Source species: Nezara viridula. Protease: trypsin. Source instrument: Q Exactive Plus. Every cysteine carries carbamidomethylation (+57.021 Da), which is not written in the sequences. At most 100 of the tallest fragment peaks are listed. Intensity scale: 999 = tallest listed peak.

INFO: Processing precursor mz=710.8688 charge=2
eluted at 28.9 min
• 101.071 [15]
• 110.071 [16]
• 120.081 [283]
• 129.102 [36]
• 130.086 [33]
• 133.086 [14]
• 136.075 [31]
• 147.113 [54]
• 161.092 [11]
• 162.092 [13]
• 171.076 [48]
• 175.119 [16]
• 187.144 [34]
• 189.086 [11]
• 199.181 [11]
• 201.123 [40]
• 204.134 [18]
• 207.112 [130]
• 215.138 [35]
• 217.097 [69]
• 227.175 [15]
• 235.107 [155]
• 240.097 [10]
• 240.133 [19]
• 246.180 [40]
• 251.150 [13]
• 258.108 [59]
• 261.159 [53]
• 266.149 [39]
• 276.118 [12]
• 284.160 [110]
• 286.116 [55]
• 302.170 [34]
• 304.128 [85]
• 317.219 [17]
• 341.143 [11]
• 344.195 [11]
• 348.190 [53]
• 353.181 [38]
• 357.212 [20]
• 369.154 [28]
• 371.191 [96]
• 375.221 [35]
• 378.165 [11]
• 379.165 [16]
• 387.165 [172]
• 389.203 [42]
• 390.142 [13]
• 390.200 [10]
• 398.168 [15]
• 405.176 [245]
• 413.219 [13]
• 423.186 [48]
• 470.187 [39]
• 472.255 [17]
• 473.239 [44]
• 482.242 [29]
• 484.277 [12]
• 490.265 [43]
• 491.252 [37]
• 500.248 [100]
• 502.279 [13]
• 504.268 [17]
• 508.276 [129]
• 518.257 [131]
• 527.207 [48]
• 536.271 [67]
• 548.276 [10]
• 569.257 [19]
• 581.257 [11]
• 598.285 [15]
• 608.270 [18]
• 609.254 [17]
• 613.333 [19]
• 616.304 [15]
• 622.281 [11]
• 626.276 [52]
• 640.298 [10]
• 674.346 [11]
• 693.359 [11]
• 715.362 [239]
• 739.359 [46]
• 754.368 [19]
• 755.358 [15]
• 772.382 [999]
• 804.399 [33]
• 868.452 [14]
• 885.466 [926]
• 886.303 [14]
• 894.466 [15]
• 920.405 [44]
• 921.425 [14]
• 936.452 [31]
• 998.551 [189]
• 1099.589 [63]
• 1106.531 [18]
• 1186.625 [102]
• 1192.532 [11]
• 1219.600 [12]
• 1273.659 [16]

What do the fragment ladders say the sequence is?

The precursor at m/z 710.8688, charge 2+, has a neutral mass of 1419.723 Da.

Reading from the C-terminal end, the y series starts at water plus a proton (19.018):
y1 147.113: +128.095 = K
y2 246.180: +99.067 = V
y3 375.221: +129.041 = E
y4 504.268: +129.047 = E
y6 715.362: +211.094 = a gap that may be N + P (this step gives no order)
y7 772.382: +57.020 = G
y8 885.466: +113.084 = L/I
y9 998.551: +113.085 = L/I
y10 1099.589: +101.038 = T
y11 1186.625: +87.036 = S
y12 1273.659: +87.034 = S
From the last y ion to the intact peptide (MH+): 147.07 = F

Reading from the N-terminal end, the b series starts at a proton (1.007):
b2 235.107: +234.100 = a gap that may be A + Y, or F + S, or H + P (this step gives no order)
b4 423.186: +188.079 = a gap that may be G + M, or S + T (this step gives no order)
b5 536.271: +113.085 = L/I

Result: FSSTLLG(211.094 Da)EEVK, incomplete where a mass is shown. L is written for L/I.

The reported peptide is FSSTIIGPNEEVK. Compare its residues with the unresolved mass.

- PN: calculated 211.096, observed 211.094
Its calculated mass is 1419.725 Da, and the precursor gives 1419.723.

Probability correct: 0.99
Peaks accounted for:
ion	m/z
y7	772.38
y8	885.47
immonium F	120.08
b4-H2O	405.18
y6	715.36
y9	998.55
b2	235.11
b5-H2O	518.26
a2	207.11
a5	508.28
int(STI-H2O)	284.16
y11	1186.63
b3-H2O	304.13
b2-H2O	217.10
b5	536.27
y10	1099.59
int(SST-H2O)	258.11
y1	147.11
b4	423.19
int(ST-H2O)	171.08
int(SSTI)	389.20
y2	246.18
int(PNEE)	470.19
y1-H2O	129.10
int(TI)	215.14
y3	375.22
int(TI-CO)	187.14
int(STI)	302.17
y1-NH3	130.09
y3-H2O	357.21
int(PNEEV)	569.26
y7-H2O	754.37
y4	504.27
y12	1273.66
y7-NH3	755.36
int(GPNE)	398.17
int(II)	227.18
int(SST)	276.12
int(ST)	189.09
int(PNE)	341.14
int(II-CO)	199.18
int(ST-CO)	161.09